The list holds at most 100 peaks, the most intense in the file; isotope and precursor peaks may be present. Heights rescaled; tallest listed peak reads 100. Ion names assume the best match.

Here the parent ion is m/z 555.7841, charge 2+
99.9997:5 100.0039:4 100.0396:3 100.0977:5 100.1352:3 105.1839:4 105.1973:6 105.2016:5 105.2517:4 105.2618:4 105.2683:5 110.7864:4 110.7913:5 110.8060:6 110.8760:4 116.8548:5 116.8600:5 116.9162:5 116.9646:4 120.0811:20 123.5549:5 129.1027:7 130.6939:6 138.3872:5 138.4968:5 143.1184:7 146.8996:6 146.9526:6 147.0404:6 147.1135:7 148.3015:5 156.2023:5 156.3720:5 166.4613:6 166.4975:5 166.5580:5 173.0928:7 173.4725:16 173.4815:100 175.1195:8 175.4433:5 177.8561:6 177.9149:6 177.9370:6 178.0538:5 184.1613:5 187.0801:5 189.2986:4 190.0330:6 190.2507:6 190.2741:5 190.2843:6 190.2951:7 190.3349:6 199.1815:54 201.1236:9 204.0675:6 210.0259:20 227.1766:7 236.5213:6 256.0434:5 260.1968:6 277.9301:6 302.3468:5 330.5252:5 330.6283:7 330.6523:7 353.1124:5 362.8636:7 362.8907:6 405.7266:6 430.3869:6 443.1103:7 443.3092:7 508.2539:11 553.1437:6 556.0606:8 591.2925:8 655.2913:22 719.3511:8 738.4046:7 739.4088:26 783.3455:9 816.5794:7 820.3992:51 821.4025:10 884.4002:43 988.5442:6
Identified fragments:
ion	m/z
y1 +R	175.1195
y4 +FGE	508.2539
y5 +M[Oxidation]	655.2913
y6 +Q	783.3455
y7 +T	884.4002
b2 +LL	227.1766
y5-CH4SO	591.2925
y6-CH4SO	719.3511
y7-CH4SO	820.3992
a2	199.1815
immonium F	120.0811
y7-CH4SO isotope	821.4025
Peptide call: LLTQM[Oxidation]FGER (confidence 99%)
Chemical formula: C48H79N13O15S
Bond coverage: 5 of 8
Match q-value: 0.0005
From protein: Pyruvate:ferredoxin oxidoreductase (poR, Q726T1)
Position in protein: 823-831
Measured neutral mass: 1109.554 Da

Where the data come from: The sample was taken from Nitratidesulfovibrio vulgaris str. Hildenborough. Experimental condition: strain: Hildenborough DSM 644; material: whole cell pellet; treatment: no sulfamethoxazole; dose: 0 µM; medium: hydrogen, acetate, sulfate; time: day 31, late stationary phase; extract: tryptic digest of crude extract. Proteolytic enzyme: trypsin. MS instrument: Orbitrap Fusion | fragmentation: HCD.